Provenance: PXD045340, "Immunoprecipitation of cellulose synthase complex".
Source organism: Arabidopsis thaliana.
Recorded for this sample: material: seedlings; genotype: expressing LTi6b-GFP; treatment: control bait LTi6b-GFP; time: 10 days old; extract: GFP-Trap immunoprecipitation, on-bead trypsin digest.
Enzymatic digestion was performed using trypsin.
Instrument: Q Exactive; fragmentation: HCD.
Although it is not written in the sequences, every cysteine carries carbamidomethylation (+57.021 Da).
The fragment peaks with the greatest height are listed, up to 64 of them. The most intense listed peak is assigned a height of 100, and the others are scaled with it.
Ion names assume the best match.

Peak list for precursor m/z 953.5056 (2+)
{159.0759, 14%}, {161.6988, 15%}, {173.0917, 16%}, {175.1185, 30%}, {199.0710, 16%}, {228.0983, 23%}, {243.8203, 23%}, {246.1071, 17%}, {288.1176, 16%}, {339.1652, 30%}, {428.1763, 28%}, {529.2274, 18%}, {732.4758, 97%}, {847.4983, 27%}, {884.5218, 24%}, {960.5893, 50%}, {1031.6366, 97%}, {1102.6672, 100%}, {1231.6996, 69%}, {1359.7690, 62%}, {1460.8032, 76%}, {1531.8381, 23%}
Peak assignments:
175.12  y1
732.48  y6
847.50  y7
960.59  y8
1031.64  y9
1102.67  y10
1231.70  y11
1359.77  y12
1460.80  y13
1531.84  y14
159.08  b2
246.11  b3
228.10  b3-18
428.18  b5-18
529.23  b6-18
173.09  int AT
288.12  int SEA
Assignment: TGSEATQEAALDALFLLR 90%
Molecular formula: C83H136N22O29
Error: +6.4 ppm
Share of listed intensity explained: 87%
Bond coverage: 12 of 17
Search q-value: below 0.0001
Residues whose order the peaks leave open: T1-G2, A13-L17